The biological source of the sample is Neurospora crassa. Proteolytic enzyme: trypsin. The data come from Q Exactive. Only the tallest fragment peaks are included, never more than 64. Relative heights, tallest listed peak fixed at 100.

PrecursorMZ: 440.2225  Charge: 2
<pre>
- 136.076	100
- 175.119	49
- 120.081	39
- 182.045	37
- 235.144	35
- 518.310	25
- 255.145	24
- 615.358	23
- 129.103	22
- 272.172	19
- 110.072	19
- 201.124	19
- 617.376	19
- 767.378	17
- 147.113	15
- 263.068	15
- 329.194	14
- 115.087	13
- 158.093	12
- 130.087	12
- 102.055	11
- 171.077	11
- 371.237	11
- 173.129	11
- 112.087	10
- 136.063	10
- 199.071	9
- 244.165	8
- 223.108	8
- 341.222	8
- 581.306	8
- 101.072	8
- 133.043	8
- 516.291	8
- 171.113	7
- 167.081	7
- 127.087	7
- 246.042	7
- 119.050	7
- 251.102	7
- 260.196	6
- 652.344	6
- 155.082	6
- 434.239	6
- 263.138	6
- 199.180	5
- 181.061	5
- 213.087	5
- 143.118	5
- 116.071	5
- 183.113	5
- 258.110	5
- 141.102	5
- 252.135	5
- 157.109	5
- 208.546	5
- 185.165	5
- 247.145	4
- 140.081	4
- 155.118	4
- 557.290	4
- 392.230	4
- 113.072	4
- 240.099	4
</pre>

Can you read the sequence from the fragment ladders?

Precursor m/z 440.2225, charge 2+, neutral mass 878.430 Da.

y ions in order from the C-terminus, measured from water plus a proton (19.018):
y1 175.119: +156.101 = R
y2 272.172: +97.053 = P
y3 371.237: +99.065 = V
y4 518.310: +147.073 = F
y5 617.376: +99.066 = V
End of the y ladder to MH+: 262.06 = a gap (could be D + M(+15.99), or M + M, in either order)

Putting the steps together: [262.06]VFVPR. This is not a full sequence.

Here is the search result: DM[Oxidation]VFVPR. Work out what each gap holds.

Gap 262.06 -> DM[Oxidation] (262.062)
Its calculated mass is 878.432 Da, and the precursor gives 878.430.

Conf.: near certain
Interpreted peaks: y1 (175.119), immonium F (120.081), y4 (518.310), y2-NH3 (255.145), y2 (272.172), y5 (617.376), b2 (263.068), y1-NH3 (158.093), y3 (371.237), immonium R-NH3 (112.087), b2-CH4SO (199.071), y1-H2O (157.109)